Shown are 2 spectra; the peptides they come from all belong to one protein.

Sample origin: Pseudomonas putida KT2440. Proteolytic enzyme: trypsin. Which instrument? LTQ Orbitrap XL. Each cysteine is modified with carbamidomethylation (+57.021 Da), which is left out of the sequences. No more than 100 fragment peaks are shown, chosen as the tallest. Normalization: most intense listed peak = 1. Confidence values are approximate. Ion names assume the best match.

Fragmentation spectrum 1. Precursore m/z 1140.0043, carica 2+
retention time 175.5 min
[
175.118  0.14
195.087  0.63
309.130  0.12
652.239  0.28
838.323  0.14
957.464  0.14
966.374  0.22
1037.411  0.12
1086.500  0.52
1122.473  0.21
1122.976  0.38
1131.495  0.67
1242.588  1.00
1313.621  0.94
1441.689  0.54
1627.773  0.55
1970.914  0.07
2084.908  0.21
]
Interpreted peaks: 175.118 (y1 +R), 957.464 (y7), 1086.500 (y8 +E), 1242.588 (y10 +GV), 1313.621 (y11 +A), 1441.689 (y12 +Q), 1627.773 (y13 +W), 1970.914 (y16 +NND), 2084.908 (y17 +N), 195.087 (b2 +GH), 309.130 (b3 +N), 652.239 (b6 +NND), 838.323 (b7 +W), 966.374 (b8 +Q), 1037.411 (b9 +A), 1131.495 (prec-NH3(2+))
Candidate peptides:
  GHNNNDWQAGVEMNYNLFR (confidence 99%)

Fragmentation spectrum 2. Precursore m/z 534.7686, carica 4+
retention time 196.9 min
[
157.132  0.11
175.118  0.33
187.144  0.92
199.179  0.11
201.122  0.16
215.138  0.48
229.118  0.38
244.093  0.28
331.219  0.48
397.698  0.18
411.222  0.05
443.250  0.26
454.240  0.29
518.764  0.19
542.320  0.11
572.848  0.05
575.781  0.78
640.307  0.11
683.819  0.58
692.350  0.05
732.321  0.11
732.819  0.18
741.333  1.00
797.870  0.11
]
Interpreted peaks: 175.118 (y1 +R), 331.219 (y2 +R), 397.698 (y6(2+)), 454.240 (y7(2+) +L), 518.764 (y8(2+) +E), 575.781 (y9(2+) +N), 640.307 (y10(2+) +E), 683.819 (y11(2+) +S), 741.333 (y12(2+) +D), 797.870 (y13(2+) +L), 215.138 (b2 +TL), 443.250 (b4 +LD), 542.320 (b5 +V), 732.321 (y12-H2O(2+)), 732.819 (y12-NH3(2+)), 187.144 (a2), 201.122 (int. LD-CO), 229.118 (int. LD), 244.093 (int. EN)
Candidate peptides:
  TLLDVLDSENELYNADRR (confidence 99%)

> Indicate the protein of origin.
Agglutination protein (tolC, Q88EE6).

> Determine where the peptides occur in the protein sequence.
GHNNNDWQAGVEMNYNLFR (293-311), TLLDVLDSENELYNADRR (385-402).

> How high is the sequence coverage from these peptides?
Coverage = 37/452 residues = 8%.